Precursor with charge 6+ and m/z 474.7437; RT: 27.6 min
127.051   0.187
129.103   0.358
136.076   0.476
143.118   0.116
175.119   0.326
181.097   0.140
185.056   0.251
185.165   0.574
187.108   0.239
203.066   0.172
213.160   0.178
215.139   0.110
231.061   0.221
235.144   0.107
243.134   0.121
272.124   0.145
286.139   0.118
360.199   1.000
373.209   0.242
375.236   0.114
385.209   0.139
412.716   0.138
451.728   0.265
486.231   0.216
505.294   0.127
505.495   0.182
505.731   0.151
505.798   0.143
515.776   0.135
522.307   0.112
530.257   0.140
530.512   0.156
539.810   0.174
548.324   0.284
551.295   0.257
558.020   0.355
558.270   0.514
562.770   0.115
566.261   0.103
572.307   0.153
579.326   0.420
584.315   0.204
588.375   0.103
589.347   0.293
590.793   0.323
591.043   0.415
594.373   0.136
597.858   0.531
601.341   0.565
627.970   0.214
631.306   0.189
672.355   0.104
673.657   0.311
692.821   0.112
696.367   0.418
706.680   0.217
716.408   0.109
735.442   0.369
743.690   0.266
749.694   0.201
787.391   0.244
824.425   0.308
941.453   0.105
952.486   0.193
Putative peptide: VLGDVIEVHGKHEERQDEH(+57.02)GFISR
ID confidence: 40%
Runners-up: VLGDVIEVHGKH(+57.02)EERQDEHGFISR (10%); VLGDVIEVHGKHEERQDE(+57.02)HGFISR (5%)
Localization is not certain.
Marked peaks (first sequence):
  175.12 y1
  185.17 a2
  213.16 b2
  272.12 int(GDV)
  286.14 int(LGD)
  375.24 y3
  385.21 b4
  451.73 y7^2
  522.31 y4
  566.26 y13^3
  579.33 y5
  627.97 y15^3
  673.66 y16^3
  706.68 y17^3
  749.69 y18^3
  787.39 y19^3
  941.45 y15^2

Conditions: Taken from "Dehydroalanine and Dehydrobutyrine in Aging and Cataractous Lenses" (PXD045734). Species: Homo sapiens. Recorded for this sample: material: lens fiber cells; extract: urea-insoluble fraction. Digestion was done with trypsin. The instrument was Q Exactive, and the fragmentation method was HCD.